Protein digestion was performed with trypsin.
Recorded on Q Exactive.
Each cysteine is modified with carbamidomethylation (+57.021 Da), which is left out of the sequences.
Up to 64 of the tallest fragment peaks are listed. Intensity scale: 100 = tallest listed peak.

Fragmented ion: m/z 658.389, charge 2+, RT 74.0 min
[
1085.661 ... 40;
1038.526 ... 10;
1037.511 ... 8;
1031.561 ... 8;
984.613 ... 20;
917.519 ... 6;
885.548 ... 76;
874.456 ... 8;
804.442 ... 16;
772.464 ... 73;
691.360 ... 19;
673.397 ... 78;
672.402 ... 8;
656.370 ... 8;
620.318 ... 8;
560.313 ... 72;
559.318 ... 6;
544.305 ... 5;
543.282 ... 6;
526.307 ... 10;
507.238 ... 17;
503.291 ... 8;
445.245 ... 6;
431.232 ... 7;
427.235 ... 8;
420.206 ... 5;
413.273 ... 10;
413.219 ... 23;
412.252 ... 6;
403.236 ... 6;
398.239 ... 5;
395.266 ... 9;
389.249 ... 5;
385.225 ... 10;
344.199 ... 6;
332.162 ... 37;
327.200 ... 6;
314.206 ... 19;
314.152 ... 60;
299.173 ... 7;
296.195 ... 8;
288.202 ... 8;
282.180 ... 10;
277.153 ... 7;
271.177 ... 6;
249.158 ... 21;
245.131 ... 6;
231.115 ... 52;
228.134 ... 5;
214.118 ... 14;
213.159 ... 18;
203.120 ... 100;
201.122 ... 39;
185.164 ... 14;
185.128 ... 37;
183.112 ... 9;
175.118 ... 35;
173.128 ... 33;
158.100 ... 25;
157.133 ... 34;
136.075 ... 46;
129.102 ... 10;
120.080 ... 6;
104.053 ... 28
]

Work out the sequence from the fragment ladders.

The uncharged mass of the precursor at m/z 658.389 (2+) is 1314.763 Da.

y series, C-terminal residue first, counted from water plus a proton (19.018):
y1 175.118: +156.100 = R
y2 288.202: +113.084 = L/I
y3 389.249: +101.047 = T
y4 503.291: +114.042 = N
y5 560.313: +57.022 = G
y6 673.397: +113.084 = L/I
y7 772.464: +99.067 = V
y8 885.548: +113.084 = L/I
y9 984.613: +99.065 = V
y10 1085.661: +101.048 = T
Interval from the last y ion to the full peptide (MH+): 230.11 = a mass that would fit E + T, or M + V

b-ion series, N-terminus onward, starting at 1.007 (a proton):
b2 231.115: +230.108 = a mass that would fit E + T, or M + V
b3 332.162: +101.047 = T
b4 431.232: +99.070 = V

That gives (230.108 Da)TVLVLGNTLR; these steps do not settle the rest. L = Leu or Ile.

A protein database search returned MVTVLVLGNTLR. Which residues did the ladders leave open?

230.108 Da is MV, whose residues add up to 230.109.
Its calculated mass is 1314.769 Da, and the precursor gives 1314.763.

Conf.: 99%
Peaks accounted for: 175.12 y1 | 288.20 y2 | 389.25 y3 | 503.29 y4 | 560.31 y5 | 673.40 y6 | 772.46 y7 | 885.55 y8 | 984.61 y9 | 1085.66 y10 | 231.12 b2 | 332.16 b3 | 431.23 b4 | 271.18 y2-NH3 | 543.28 y5-NH3 | 656.37 y6-NH3 | 314.15 b3-H2O | 413.22 b4-H2O | 526.31 b5-H2O | 203.12 a2 | 403.24 a4 | 173.13 internal-VT-CO | 183.11 internal-VT-H2O | 185.16 internal-VL-CO | 201.12 internal-VT | 213.16 internal-VL | 296.20 internal-TVL-H2O | 314.21 internal-TVL | 413.27 internal-VTVL | 104.05 M immonium